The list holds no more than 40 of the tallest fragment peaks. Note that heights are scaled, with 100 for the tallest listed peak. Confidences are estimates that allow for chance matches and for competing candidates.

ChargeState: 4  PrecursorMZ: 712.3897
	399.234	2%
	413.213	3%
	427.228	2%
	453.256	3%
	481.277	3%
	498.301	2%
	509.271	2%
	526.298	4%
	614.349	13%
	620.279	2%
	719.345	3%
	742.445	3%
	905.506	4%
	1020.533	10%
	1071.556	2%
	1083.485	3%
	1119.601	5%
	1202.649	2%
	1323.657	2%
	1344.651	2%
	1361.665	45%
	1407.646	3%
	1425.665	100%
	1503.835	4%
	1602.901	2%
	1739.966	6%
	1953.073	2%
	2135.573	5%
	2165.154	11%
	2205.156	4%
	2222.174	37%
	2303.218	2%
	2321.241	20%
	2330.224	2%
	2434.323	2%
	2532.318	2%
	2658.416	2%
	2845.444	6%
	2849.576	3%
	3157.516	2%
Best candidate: VAQNLVGPDNVHVALSLVDYKPELQK, 0.99
Mods: none | Elemental formula: C128H208N34O39 | Monoisotopic mass: 2845.5338 Da | Mass error: -1.4 ppm | Share of listed intensity explained: 44% | Bond coverage: 14 of 25 | From protein: Structural maintenance of chromosomes protein 2 (Smc2, Q8CG48) | Taxon: Mus musculus | Measured neutral mass: 2845.530 Da | Order taken from the database: V1-N4, P8-D9, N10-V11, A14-L17, E23-K26
Annotation: 413.21 is b4+; 427.23 is AQNL internal; 453.26 is y7++; 498.30 is a5+; 509.27 is b5-NH3+; 526.30 is b5+; 614.35 is y5+; 742.45 is y6+; 905.51 is y7+; 1020.53 is y8+; 1119.60 is y9+; 1503.84 is y13+; 1602.90 is y14+; 1739.97 is y15+; 1953.07 is y17+; 2165.15 is y19+; 2205.16 is y20-NH3+; 2222.17 is y20+; 2303.22 is y21-H2O+; 2321.24 is y21+; 2330.22 is b22+; 2434.32 is y22+; 2658.42 is y24-H2O+

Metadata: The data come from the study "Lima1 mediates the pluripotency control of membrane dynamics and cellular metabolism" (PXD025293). Taxonomy: Mus musculus. Sample details: treatment: proximity-dependent biotinylation of Lima1 interactors; extract: anti-biotin antibody enrichment of biotinylated peptides. Digestion: trypsin. The measurements were made on timsTOF Pro. Fragment m/z values are singly charged equivalents where a charge could be assigned, and as recorded otherwise.